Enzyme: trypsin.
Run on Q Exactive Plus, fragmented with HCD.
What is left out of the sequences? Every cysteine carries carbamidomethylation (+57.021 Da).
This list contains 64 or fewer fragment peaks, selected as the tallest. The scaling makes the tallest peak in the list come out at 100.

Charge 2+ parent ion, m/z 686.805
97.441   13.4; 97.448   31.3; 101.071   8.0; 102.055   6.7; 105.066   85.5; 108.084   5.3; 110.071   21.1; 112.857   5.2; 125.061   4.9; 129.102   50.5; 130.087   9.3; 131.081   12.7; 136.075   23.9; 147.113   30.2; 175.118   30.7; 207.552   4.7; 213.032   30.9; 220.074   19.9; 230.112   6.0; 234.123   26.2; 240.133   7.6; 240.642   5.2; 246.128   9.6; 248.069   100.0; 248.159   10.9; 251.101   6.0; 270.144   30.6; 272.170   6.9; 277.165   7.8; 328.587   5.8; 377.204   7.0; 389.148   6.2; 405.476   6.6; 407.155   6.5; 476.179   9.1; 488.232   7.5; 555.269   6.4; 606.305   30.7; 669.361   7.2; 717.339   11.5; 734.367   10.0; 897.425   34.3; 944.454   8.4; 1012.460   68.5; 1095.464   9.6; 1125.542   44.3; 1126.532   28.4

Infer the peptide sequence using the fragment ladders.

The precursor sits at m/z 686.805 with charge 2+, so the neutral mass is 1371.595 Da.

y ladder, starting at 19.018 for water plus a proton, read from the C-terminus:
y1 147.113: +128.095 = K
y2 248.159: +101.046 = T
y3 377.204: +129.045 = E
y5 606.305: +229.101 = tentatively Q + T, order unknown
y6 734.367: +128.062 = Q
y7 897.425: +163.058 = Y
y8 1012.460: +115.035 = D
y9 1125.542: +113.082 = L/I
The whole peptide (MH+) lies 247.06 above the last y ion, matching tentatively C(+57.02) + S, order unknown

b ladder as read from the N-terminus, with a proton (1.007) as the base:
b2 248.069: +247.062 = tentatively C(+57.02) + S, order unknown
b4 476.179: +228.110 = tentatively D + L/I, or E + V, or M + P, order unknown

Combined: [247.062]LDYQ[229.101]ETK. These steps give only the mass of each gap. L = Leu or Ile.

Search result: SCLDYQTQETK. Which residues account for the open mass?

- SC(+57.02): calculated 247.063, observed 247.062
- TQ: calculated 229.106, observed 229.101
Total: 1371.598 Da calculated, 1371.595 Da from the precursor.

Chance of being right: 0.99
Matched peaks:
mz,ion
101.071,imm Q
102.055,imm E
129.102,y1-H2O
130.087,y1-NH3
136.075,imm Y
147.113,y1
220.074,a2
230.112,int QT
248.069,b2
248.159,y2
377.204,y3
389.148,int CLD
407.155,int DYQ
476.179,b4
488.232,y4-NH3
606.305,y5
717.339,y6-NH3
734.367,y6
897.425,y7
1012.460,y8
1125.542,y9